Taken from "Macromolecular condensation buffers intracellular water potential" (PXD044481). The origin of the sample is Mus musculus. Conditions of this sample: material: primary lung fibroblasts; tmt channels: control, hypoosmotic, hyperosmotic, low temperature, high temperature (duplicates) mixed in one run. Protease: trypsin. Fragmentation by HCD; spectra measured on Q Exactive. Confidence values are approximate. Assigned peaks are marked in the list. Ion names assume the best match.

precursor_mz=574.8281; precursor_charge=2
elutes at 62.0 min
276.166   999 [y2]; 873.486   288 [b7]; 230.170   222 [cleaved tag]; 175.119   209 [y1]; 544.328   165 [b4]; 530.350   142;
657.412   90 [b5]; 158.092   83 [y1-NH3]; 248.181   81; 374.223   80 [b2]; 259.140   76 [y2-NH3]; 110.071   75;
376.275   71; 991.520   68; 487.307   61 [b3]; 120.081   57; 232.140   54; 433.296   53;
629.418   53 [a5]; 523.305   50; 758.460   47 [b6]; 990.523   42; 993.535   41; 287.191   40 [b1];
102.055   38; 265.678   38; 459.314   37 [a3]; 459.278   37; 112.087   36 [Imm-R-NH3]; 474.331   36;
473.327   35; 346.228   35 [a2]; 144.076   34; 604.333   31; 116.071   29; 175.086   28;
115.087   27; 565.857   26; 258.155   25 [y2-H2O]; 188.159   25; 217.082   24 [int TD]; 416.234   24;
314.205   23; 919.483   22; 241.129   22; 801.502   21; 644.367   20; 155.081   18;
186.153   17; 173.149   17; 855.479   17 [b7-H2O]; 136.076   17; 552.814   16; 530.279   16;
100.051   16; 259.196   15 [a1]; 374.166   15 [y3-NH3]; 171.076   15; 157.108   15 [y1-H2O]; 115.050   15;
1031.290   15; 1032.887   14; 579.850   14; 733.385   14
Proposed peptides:
#1 [+229.1629]-GSLGLTDTR: high
Formula: C45[13C]4H86N13[15N]O17
Theoretical neutral mass: 1147.6400 Da
Precursor mass error: +1.4 ppm
Intensity explained: 64%
Cleavages seen: 8 of 8
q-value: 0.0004
Source protein: Nucleoside diphosphate kinase 6 (Nme6, O88425)
Protein positions: 117-125
Taxon: Mus musculus